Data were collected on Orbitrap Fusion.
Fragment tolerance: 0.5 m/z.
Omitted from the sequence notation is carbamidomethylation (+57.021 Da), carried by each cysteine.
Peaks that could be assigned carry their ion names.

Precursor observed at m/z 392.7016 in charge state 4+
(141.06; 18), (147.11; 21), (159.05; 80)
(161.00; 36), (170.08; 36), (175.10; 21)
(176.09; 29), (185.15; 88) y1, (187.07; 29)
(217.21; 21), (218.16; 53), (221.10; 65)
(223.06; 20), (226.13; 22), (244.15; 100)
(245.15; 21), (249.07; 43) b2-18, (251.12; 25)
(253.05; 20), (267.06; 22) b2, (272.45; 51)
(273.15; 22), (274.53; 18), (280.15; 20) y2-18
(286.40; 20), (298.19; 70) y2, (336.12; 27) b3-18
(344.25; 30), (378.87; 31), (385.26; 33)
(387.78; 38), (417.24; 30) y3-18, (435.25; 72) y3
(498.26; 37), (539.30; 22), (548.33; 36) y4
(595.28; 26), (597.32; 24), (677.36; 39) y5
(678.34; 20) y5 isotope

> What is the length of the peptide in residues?
13 amino acid residues.

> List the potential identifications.
EHSVHDSVELHLR(+10)
Conf.: confident, 99%

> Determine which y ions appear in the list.
y1, y2, y3, y4 and y5.

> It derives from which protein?
Sentrin-specific protease 1 (SENP1, Q9P0U3), residues 379 to 391.